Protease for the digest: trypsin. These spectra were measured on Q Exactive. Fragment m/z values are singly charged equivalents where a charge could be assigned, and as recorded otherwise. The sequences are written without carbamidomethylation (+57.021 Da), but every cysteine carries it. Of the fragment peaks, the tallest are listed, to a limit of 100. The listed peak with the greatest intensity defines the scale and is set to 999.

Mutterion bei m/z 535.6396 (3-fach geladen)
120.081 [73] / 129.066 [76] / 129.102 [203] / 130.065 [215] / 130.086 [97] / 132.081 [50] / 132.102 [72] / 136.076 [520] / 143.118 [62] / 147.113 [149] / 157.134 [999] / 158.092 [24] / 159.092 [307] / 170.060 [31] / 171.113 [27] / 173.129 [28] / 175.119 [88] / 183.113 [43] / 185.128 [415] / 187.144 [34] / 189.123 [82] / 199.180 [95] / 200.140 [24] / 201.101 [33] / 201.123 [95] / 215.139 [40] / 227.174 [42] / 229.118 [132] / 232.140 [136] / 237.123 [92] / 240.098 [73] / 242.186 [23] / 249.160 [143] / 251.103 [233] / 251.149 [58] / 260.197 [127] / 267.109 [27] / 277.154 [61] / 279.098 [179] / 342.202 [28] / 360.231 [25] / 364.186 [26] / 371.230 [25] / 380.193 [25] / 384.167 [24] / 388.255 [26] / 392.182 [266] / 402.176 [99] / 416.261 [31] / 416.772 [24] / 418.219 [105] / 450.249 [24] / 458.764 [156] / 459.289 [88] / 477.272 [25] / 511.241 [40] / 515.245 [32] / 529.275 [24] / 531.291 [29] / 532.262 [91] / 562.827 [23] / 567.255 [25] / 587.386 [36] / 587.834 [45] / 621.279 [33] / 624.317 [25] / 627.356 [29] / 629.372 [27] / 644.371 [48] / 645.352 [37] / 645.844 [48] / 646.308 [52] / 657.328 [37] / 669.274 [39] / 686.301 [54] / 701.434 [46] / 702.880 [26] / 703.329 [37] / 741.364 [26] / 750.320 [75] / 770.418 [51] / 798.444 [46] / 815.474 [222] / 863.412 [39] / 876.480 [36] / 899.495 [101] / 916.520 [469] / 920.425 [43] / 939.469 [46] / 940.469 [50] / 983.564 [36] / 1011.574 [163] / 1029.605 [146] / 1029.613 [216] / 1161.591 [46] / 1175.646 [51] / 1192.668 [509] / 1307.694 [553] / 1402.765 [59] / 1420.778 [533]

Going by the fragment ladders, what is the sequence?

A precursor at m/z 535.6396 with charge 3+ means a neutral mass of 1603.897 Da.

With water plus a proton (19.018) as the starting point, the y ladder from the C-terminus reads:
y1 147.113: +128.095 = K
y2 260.197: +113.084 = L/I
y3 388.255: +128.058 = Q
y4 459.289: +71.034 = A
y5 587.386: +128.097 = K
y6 701.434: +114.048 = N
y7 815.474: +114.040 = N
y8 916.520: +101.046 = T
y9 1029.605: +113.085 = L/I
y10 1192.668: +163.063 = Y
y11 1307.694: +115.026 = D
y12 1420.778: +113.084 = L/I
Going from the last y ion to the whole peptide (MH+): 184.13 = a gap consistent with A + L/I

What the steps support is (184.13 Da)LDYLTNNKAQLK; they leave the rest open. Mass does not tell L from I, so L stands for either.

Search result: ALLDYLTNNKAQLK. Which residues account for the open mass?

184.13 Da is AL, whose residues add up to 184.121.
The whole peptide comes to 1603.893 Da, against 1603.897 measured.

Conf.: firm
Marked peaks: 147.113 y1 +K | 260.197 y2 +L | 388.255 y3 +Q | 459.289 y4 +A | 587.386 y5 +K | 701.434 y6 +N | 815.474 y7 +N | 916.520 y8 +T | 458.764 y8^2 | 1029.605 y9 +L | 1192.668 y10 +Y | 1307.694 y11 +D | 1420.778 y12 +L | 185.128 b2 +AL | 129.102 y1-18 | 130.086 y1-17 | 242.186 y2-18 | 371.230 y3-17 | 798.444 y7-17 | 899.495 y8-17 | 450.249 y8-17^2 | 1175.646 y10-17 | 587.834 y10-18^2 | 645.352 y11-18^2 | 645.844 y11-17^2 | 1402.765 y12-18 | 157.134 a2 | 187.144 int. LT-28 | 199.180 int. LL-28 | 200.140 int. KA | 201.123 int. LD-28 | 215.139 int. LT | 227.174 int. LL | 229.118 int. LD | 249.160 int. YL-28 | 251.103 int. DY-28 | 277.154 int. YL | 279.098 int. DY | 342.202 int. LLD | 392.182 int. LDY | 136.076 imm Y